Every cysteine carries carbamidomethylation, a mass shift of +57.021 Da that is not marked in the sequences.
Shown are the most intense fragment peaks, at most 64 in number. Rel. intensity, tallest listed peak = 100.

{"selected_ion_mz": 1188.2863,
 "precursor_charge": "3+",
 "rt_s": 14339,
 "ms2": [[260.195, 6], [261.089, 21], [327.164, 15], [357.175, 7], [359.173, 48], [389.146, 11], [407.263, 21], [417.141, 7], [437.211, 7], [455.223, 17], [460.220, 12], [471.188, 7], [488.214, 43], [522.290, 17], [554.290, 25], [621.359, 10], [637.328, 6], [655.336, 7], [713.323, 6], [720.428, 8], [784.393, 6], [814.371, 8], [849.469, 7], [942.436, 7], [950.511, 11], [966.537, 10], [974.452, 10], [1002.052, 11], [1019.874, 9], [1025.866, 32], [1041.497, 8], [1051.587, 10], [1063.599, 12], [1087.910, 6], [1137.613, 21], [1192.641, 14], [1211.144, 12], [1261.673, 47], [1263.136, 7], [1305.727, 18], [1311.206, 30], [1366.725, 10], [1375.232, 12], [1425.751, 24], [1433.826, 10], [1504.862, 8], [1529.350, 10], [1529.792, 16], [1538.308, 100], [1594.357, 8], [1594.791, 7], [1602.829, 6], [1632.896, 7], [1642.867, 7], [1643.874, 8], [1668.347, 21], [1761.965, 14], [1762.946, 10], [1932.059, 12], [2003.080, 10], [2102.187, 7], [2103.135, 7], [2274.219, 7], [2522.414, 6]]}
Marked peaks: 260.195 (y2), 261.089 (internal ME), 327.164 (internal PQT), 359.173 (b3), 389.146 (internal QME), 407.263 (y3), 455.223 (internal PQTQ), 460.220 (a4), 471.188 (b4-NH3), 488.214 (b4), 522.290 (y4), 554.290 (internal PQTQV), 621.359 (y5), 655.336 (internal PQTQVT), 713.323 (b6), 720.428 (y6), 814.371 (b7), 849.469 (y7), 942.436 (b8), 950.511 (y8), 966.537 (y17^2+), 1002.052 (y18^2+), 1041.497 (b9), 1051.587 (y19^2+), 1063.599 (y9), 1137.613 (y21^2+), 1192.641 (y10), 1211.144 (y22^2+), 1261.673 (y23^2+), 1305.727 (y11), 1311.206 (y24^2+), 1366.725 (y25-NH3^2+), 1375.232 (y25^2+), 1425.751 (y26^2+), 1433.826 (y12), 1504.862 (y13), 1529.792 (y28-NH3^2+), 1538.308 (y28^2+), 1602.829 (y29^2+), 1632.896 (y14), 1668.347 (y30^2+), 1761.965 (y15), 1932.059 (y17), 2003.080 (y18), 2102.187 (y19), 2274.219 (y21)
Candidate peptides:
- VQMEPQTQVTFGDVAGIEQAKLELTEVVDFLK	high
Modified residues: none | Precursor mass error: +2.6 ppm | Share of listed intensity explained: 83% | Cleavages seen: 26 of 31 | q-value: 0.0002 | From protein: ATP-dependent zinc metalloprotease FtsH (ftsH, A0A1U7J0D0)

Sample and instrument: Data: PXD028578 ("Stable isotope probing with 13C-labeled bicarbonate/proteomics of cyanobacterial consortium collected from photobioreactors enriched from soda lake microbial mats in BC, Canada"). Source species: Phormidium sp. OSCR. Cell pellets lysed in SDT buffer with bead beating and heating; FASP tryptic digestion; nanoLC on 50 cm PepMap C18 column, 260 min gradient, Q Exactive Plus Orbitrap; 13C/12C of peptides by Calis-p. Sample details: material: cell pellet; treatment: 13C-bicarbonate (2% 13C); setting: stirred photobioreactor, 16:8 h light:dark. Proteolysis was carried out with trypsin. Fragmentation = HCD.